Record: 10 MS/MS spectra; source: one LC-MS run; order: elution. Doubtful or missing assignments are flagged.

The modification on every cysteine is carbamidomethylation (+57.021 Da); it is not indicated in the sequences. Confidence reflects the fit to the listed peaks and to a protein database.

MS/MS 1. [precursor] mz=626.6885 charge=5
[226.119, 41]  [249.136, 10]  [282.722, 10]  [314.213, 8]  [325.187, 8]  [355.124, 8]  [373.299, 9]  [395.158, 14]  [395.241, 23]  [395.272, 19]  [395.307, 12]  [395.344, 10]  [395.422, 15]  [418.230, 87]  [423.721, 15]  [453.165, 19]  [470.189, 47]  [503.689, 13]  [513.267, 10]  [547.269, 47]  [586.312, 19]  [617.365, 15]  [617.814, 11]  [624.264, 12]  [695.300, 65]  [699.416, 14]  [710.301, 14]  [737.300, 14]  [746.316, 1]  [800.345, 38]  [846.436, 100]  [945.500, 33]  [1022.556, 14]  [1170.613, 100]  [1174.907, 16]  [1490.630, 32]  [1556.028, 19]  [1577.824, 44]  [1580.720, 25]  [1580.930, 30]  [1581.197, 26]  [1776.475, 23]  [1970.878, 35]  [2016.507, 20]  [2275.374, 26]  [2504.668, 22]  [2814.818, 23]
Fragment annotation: 226.119: PQ internal; 325.187: PGAV internal; 418.230: y4; 423.721: y9²⁺; 470.189: PQED internal; 547.269: y17³⁺; 617.365: y6; 624.264: PQEDPG internal; 710.301: b13²⁺; 737.300: b14-NH3²⁺; 800.345: b7; 846.436: y9; 945.500: y10; 1170.613: y13; 1490.630: b14
Call: KPDSENEKSDSDSAPQEDPGAVGGDAKPSSK, probability 0.90

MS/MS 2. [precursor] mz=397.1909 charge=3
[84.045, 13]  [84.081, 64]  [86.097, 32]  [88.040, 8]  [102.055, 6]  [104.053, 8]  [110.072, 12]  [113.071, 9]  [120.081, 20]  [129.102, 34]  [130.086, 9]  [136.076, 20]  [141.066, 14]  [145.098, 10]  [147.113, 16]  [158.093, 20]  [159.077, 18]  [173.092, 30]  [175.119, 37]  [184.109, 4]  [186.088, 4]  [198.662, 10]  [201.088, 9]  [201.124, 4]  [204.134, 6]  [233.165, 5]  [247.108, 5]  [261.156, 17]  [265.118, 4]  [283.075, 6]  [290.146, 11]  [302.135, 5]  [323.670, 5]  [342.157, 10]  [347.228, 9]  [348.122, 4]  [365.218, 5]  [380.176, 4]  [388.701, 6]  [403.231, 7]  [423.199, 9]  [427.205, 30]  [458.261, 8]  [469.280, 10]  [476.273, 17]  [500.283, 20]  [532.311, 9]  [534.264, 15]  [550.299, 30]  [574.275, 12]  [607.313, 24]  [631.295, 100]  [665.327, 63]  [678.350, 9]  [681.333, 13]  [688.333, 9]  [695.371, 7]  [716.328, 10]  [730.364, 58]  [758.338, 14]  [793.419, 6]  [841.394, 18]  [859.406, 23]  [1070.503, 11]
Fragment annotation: 84.045: E-H2O immonium; 88.040: D immonium; 102.055: E immonium; 110.072: H immonium; 120.081: F immonium; 141.066: b2-H2O; 158.093: y1-NH3; 159.077: b2; 175.119: y1; 290.146: y2; 302.135: TAE internal; 342.157: GFH internal; 427.205: y3; 574.275: y4; 631.295: y5; 730.364: y6; 841.394: y7-H2O; 859.406: y7; 1070.503: y10-H2O
Call: TGTAEVGFHDR, probability 0.99
Probable co-eluting peptide: NAMESIK/2 at m/z 396.70, with 147.113: y1; 186.088: b2; 347.228: y3; 476.273: y4; 607.313: y5; 678.350: y6

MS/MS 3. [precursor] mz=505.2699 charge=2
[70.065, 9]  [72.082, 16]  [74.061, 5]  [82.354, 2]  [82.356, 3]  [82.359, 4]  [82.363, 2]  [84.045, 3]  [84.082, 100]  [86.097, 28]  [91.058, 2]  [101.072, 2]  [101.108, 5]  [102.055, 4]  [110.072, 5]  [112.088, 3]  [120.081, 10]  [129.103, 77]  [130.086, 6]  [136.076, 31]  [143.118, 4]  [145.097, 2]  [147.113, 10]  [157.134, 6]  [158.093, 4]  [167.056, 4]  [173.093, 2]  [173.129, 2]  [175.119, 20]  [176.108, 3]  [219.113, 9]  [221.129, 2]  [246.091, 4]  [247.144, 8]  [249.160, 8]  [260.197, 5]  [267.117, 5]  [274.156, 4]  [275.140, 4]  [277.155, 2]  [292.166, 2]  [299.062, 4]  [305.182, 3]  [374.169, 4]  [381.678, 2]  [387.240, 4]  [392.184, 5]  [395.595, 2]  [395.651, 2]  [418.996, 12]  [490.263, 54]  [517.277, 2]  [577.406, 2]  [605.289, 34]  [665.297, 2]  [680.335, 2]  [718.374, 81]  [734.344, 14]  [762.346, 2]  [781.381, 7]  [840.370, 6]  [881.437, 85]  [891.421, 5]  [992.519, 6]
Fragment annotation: 72.082: V immonium; 84.045: E-H2O immonium; 84.082: K-NH3 immonium; 86.097: L/I immonium; 101.108: a1; 102.055: E immonium; 112.088: R-NH3 immonium; 136.076: Y immonium; 158.093: y1-NH3; 175.119: y1; 249.160: YL-CO internal; 274.156: b2-H2O; 275.140: b2-NH3; 277.155: YL internal; 292.166: b2; 374.169: y3-NH3; 387.240: b3-H2O; 392.184: YLD internal; 490.263: y4; 605.289: y5; 718.374: y6; 881.437: y7
Call: KYLDVSER, probability 0.99

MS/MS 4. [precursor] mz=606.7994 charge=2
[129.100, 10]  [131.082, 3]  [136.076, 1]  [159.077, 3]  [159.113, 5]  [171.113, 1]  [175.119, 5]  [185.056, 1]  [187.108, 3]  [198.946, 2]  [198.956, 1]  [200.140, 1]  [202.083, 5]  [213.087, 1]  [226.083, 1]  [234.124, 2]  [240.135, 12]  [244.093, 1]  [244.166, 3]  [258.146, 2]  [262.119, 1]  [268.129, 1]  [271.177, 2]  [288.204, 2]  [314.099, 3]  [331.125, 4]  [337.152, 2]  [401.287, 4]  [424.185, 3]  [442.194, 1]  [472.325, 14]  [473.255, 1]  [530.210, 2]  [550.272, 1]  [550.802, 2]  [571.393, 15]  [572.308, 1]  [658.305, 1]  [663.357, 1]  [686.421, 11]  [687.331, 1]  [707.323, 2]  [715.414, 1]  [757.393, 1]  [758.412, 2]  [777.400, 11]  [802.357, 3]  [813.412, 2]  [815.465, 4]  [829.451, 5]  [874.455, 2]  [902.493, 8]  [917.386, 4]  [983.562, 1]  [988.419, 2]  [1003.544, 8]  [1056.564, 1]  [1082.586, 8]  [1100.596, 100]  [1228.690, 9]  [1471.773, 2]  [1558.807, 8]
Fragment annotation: 136.076: Y immonium; 244.166: y2
Call: YNYTAGIGEPK, probability 0.60; or something unlisted, probability 0.40
Probable co-eluting peptide: ASVSNEKPTSEDVALLR/3 at m/z 605.99, with 159.077: b2; 175.119: y1; 258.146: b3; 288.204: y2; 401.287: y3; 472.325: y4; 571.393: y5; 686.421: y6; 813.412: b8; 815.465: y7; 902.493: y8; 1003.544: y9; 1100.596: y10; 1228.690: y11; 1471.773: y13; 1558.807: y14

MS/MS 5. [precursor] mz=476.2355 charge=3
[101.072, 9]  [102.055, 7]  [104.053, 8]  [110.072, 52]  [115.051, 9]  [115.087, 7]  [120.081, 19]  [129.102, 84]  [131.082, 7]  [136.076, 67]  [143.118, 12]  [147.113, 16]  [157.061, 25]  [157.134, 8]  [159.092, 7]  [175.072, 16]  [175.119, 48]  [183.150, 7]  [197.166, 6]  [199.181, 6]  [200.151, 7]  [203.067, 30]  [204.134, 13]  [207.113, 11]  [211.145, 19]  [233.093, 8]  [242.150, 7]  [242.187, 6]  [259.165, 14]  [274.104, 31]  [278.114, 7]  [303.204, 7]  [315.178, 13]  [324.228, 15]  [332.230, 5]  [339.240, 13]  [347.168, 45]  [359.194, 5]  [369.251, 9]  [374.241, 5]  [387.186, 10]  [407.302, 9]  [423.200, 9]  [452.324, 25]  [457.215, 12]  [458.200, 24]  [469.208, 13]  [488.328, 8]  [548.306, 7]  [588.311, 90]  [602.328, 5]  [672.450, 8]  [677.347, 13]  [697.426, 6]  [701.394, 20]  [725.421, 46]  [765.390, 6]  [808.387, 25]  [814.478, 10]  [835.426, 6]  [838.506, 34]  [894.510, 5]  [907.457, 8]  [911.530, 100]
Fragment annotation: 102.055: E immonium; 104.053: M immonium; 129.102: y1-H2O; 136.076: Y immonium; 147.113: y1; 204.134: y2; 332.230: y3; 548.306: y5; 677.347: y6; 808.387: y7; 907.457: y8
Call: DGLYAVMETDKGK, probability 0.90
Probable co-eluting peptide: SDALKPLIIQGDR/3 at m/z 475.94, with 175.119: y1; 203.067: b2; 274.104: b3; 347.168: y3; 387.186: b4; 588.311: y5; 701.394: y6; 725.421: b7; 814.478: y7; 838.506: b8; 911.530: y8

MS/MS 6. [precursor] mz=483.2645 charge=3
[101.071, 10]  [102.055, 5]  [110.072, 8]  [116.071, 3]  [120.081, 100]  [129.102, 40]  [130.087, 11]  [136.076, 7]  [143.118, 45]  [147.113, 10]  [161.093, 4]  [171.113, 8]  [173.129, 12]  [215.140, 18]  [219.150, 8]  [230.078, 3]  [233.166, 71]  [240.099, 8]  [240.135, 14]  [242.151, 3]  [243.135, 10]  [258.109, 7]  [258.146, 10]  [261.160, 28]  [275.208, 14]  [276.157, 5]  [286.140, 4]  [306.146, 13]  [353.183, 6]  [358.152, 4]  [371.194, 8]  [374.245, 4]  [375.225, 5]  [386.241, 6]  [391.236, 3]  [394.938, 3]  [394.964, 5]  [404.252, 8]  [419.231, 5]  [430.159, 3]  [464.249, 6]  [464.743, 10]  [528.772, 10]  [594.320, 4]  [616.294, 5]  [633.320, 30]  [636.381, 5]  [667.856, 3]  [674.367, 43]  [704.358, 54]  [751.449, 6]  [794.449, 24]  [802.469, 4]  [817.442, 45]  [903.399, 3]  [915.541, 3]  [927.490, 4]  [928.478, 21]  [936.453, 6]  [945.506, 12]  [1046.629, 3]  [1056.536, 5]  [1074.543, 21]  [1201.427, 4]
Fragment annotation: 101.071: Q immonium; 102.055: E immonium; 120.081: F immonium; 129.102: y1-H2O; 130.087: y1-NH3; 147.113: y1; 215.140: LE-CO internal; 230.078: ND internal; 233.166: a2; 240.099: EQ-H2O internal; 240.135: EK-H2O internal; 242.151: QL internal; 243.135: LE internal; 258.109: EQ internal; 258.146: EK internal; 261.160: b2; 275.208: y2; 353.183: LEQ-H2O internal; 371.194: LEQ internal; 374.245: b3; 386.241: y3-H2O; 404.252: y3; 430.159: ANDE internal; 464.249: y8-H2O²⁺; 464.743: y8-NH3²⁺; 528.772: y9-H2O²⁺; 594.320: y10²⁺; 616.294: y5-NH3; 633.320: y5; 667.856: y11²⁺; 704.358: y6; 817.442: y7; 927.490: y8-H2O; 928.478: y8-NH3; 945.506: y8; 1056.536: y9-H2O; 1074.543: y9
Call: LFLEQLANDEKK, probability 0.99

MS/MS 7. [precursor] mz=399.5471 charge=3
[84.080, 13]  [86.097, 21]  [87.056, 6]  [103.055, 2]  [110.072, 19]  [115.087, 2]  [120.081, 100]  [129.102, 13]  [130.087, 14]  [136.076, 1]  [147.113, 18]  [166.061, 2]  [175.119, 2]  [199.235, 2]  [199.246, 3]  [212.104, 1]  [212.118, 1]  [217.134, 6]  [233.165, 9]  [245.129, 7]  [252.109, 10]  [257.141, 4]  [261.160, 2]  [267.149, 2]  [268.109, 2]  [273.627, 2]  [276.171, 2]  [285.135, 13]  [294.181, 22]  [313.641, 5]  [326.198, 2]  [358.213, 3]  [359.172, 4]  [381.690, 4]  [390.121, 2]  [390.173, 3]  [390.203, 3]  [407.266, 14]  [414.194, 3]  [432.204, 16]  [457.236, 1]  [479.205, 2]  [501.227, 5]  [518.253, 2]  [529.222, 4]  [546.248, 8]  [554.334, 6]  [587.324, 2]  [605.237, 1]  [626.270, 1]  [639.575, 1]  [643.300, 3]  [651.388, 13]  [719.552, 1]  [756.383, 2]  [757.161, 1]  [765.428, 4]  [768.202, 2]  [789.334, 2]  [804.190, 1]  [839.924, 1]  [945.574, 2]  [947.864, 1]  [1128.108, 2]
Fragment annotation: 84.080: K-NH3 immonium; 86.097: L/I immonium; 87.056: N immonium; 110.072: H immonium; 120.081: F immonium; 129.102: y1-H2O; 130.087: y1-NH3; 147.113: y1; 212.104: NP internal; 217.134: PF-CO internal; 233.165: FL-CO internal; 245.129: PF internal; 252.109: HN internal; 257.141: FH-CO internal; 261.160: FL internal; 267.149: a2; 273.627: b4²⁺; 276.171: y2-H2O; 285.135: FH internal; 294.181: y2; 313.641: b5-NH3²⁺; 326.198: y5²⁺; 358.213: PFL internal; 359.172: NPF internal; 407.266: y3; 414.194: b3-H2O; 432.204: b3; 518.253: a4; 529.222: b4-NH3; 546.248: b4; 554.334: y4; 626.270: b5-NH3; 643.300: b5; 651.388: y5; 765.428: y6
Call: FFHNPFLFK, probability 0.90; or FHFNPFLFK, probability 0.05
Two adjacent residues could be the other way round.

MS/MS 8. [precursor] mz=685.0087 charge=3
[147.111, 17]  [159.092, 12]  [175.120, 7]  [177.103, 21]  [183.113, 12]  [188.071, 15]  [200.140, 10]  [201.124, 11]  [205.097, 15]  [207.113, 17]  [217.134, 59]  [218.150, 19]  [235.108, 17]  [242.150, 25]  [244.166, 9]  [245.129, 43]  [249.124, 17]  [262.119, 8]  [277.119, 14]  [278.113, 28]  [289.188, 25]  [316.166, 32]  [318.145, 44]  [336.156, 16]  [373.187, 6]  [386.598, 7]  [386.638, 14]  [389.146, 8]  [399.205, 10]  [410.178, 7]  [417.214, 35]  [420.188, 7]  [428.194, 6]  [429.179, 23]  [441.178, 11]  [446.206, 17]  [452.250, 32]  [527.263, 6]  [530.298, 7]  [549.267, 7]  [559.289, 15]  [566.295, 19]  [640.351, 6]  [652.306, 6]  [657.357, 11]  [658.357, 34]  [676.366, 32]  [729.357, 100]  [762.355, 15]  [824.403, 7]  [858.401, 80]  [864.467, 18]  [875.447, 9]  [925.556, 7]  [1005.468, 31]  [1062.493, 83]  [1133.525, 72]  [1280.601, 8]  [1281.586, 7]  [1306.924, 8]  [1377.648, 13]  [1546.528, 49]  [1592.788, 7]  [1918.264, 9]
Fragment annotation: 147.111: y1; 177.103: GF-CO internal; 200.140: y2-H2O; 201.124: y2-NH3; 205.097: GF internal; 207.113: SF-CO internal; 217.134: PF-CO internal; 218.150: y2; 235.108: SF internal; 242.150: b2; 245.129: PF internal; 249.124: FT internal; 277.119: FE internal; 278.113: YN internal; 289.188: y3; 316.166: PFA internal; 318.145: SFT-H2O internal; 336.156: SFT internal; 373.187: PFAG internal; 420.188: NYAA internal; 441.178: YNY internal; 452.250: y4; 549.267: y5-NH3; 559.289: b5-H2O; 566.295: y5; 658.357: b6-H2O; 676.366: b6; 729.357: y6; 858.401: y7; 1005.468: y8; 1062.493: y9; 1133.525: y10; 1280.601: y11; 1377.648: y12
Call: IQSFTVPFAGFEYNYAAK, probability 0.99

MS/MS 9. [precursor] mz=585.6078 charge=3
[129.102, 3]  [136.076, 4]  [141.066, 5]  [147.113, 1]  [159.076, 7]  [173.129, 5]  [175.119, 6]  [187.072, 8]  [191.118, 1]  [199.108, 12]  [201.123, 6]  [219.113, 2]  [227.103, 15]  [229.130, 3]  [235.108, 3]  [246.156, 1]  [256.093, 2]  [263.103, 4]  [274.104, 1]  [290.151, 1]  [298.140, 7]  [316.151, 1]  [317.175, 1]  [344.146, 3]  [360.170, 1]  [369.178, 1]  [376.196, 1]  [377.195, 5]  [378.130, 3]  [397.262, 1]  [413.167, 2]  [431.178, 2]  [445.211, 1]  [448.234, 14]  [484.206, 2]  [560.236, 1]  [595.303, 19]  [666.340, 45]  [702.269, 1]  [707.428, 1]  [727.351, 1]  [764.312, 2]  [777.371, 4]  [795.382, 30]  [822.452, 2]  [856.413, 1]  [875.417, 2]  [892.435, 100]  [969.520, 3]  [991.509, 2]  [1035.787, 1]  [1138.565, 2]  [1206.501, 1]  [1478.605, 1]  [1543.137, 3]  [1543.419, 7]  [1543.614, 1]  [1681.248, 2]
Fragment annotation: 159.076: a2; 173.129: SL-CO internal; 175.119: y1; 187.072: b2; 191.118: AF-CO internal; 199.108: PE-CO internal; 201.123: SL internal; 219.113: AF internal; 227.103: PE internal; 229.130: y2-NH3; 235.108: DF-CO internal; 246.156: y2; 256.093: b3-H2O; 263.103: DF internal; 274.104: b3; 290.151: AFA internal; 298.140: PEA internal; 316.151: SLD internal; 344.146: LDD internal; 360.170: y3-NH3; 369.178: b4-H2O; 377.195: y3; 378.130: DDF internal; 431.178: SLDD internal; 445.211: PEAF internal; 448.234: y4; 484.206: b5-H2O; 595.303: y5; 666.340: y6; 764.312: b7; 777.371: y7-H2O; 795.382: y7; 892.435: y8; 991.509: y9; 1138.565: y10
Call: GESLDDFVPEAFAMAR, probability 0.99

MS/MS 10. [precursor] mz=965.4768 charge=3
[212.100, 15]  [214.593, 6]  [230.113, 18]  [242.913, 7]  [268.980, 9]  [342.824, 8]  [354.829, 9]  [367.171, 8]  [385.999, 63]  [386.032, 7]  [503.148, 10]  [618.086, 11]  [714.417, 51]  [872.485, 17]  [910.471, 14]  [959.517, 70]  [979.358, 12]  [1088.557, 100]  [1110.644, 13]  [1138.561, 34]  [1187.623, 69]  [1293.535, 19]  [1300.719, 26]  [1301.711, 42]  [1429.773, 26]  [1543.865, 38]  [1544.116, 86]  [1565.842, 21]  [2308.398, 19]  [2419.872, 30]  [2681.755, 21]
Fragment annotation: 212.100: b2-H2O; 230.113: b2; 367.171: THQ internal; 714.417: y6; 872.485: y8; 959.517: y9; 1088.557: y10; 1187.623: y11; 1300.719: y12; 1565.842: y14
Call: QTMFAEFEMITHQLVESGTPLTLDR, probability 0.90

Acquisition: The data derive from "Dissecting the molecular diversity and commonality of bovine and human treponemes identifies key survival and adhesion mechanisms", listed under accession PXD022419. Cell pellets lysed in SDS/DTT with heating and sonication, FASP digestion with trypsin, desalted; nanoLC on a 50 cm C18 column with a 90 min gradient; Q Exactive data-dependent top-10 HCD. Conditions of this sample: organism: Treponema phagedenis; material: cell pellet. The peptides result from digestion with trypsin. The experiment used Q Exactive as its mass spectrometer.